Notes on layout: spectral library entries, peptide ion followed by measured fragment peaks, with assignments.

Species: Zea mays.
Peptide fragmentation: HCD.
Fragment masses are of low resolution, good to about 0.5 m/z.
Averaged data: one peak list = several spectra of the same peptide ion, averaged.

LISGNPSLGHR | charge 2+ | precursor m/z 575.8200
<peaks>
129.59	8
136.03	12
147.20	6
157.12	4 <y1-H2O>
171.17	7
175.16	14 <y1>
183.17	4
185.14	4
187.10	4
199.25	57 <a2>
200.23	5
202.12	3
226.26	3
227.26	16 <b2>
244.18	3
249.20	6
258.20	6
259.11	5
262.20	3
285.26	3 <y5++>
300.23	5
312.24	4 <y2>
313.17	5
314.24	4
333.62	12
352.28	4 <y3-NH3>
353.26	3
362.37	5
369.30	19 <y3>
372.25	5
390.83	4 <y7++>
424.64	3
426.27	3
440.36	10
454.37	4
462.85	7 <y9++>
482.36	6 <y4>
510.61	4
511.41	11
519.48	3 <y10++>
566.65	9
567.44	3
569.39	6 <y5>
626.46	3
648.46	3 <y6-H2O>
649.44	4 <y6-NH3>
666.47	58 <y6>
667.49	13 <y6 isotope>
723.51	16
724.48	4
780.52	27 <y7>
781.54	8 <y7 isotope>
819.52	3 <y8-H2O>
820.51	3
837.54	18 <y8>
838.53	4 <y8 isotope>
851.54	12
852.50	3
875.52	5
906.56	3 <y9-H2O>
907.55	6 <y9-NH3>
924.58	100 <y9>
925.56	28 <y9 isotope>
1037.56	8 <y10>
</peaks>
Probability correct: 99%

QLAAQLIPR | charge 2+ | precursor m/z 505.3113
<peaks>
120.15	88
129.06	35
130.10	15
136.09	69
137.12	18
141.11	12
147.12	14
157.12	20
158.07	11
159.04	17
175.11	43 <y1>
185.12	23
187.08	12
196.15	37
197.05	41
200.07	12
201.05	38
207.11	39
214.16	41 <a2>
224.12	27 <b2-H2O>
225.07	13
233.13	50
235.04	29
242.03	19 <b2>
255.10	31
260.09	13
271.04	14
272.08	60 <y2>
273.08	12
296.08	29 <b3-NH3>
313.12	27 <b3>
349.12	12 <y6++>
367.05	15
384.20	15 <b4>
385.17	29 <y3>
402.09	12
464.24	15
474.21	14
487.29	15
495.24	12 <b5-NH3>
496.25	71 <parent-H2O++>
496.87	28
498.29	48 <y4>
545.24	20
546.22	25
575.44	12
585.31	16
608.38	22
609.26	14
626.27	40 <y5>
627.38	13 <y5 isotope>
660.27	31
661.27	40
662.40	22
692.38	14
697.32	32 <y6>
698.40	15 <y6 isotope>
748.31	75
749.28	43
768.41	100 <y7>
769.45	34 <y7 isotope>
774.33	26
775.39	14
845.46	20
</peaks>
Probability correct: 99%

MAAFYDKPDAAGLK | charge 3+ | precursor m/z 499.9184
<peaks>
120.09	100 <Imm-F>
129.10	74 <y1-H2O>
130.12	57
136.06	53 <Imm-Y>
143.11	19
147.09	27 <y1>
159.01	15
173.06	12
175.10	85 <a2>
183.10	34
187.07	15
191.09	23
199.08	12
201.13	12
202.99	36 <b2>
207.10	79
208.07	17
211.12	22
219.06	14
226.05	19
235.01	13
244.08	20
274.47	80
275.12	30
283.08	20
288.18	14
317.17	15 <y3>
338.08	23
385.17	15
409.15	14 <y11+++>
426.08	13
451.18	23
459.22	20 <y5>
466.14	22
472.20	25
477.17	22
478.13	14
486.76	28
490.51	21
491.18	12
536.18	19
537.35	30
539.33	27 <y10++>
548.26	86
549.29	37
578.20	19
585.22	13
587.22	12
593.84	36
612.91	34 <y11++>
626.32	16
648.22	20 <y12++>
648.94	19
650.52	36
671.32	68 <y7>
672.28	29 <y7 isotope>
683.83	16 <y13++>
684.43	14
700.36	15
790.32	21
799.37	23 <y8>
800.39	13 <y8 isotope>
914.41	25 <y9>
1077.48	19 <y10>
</peaks>
Probability correct: 99%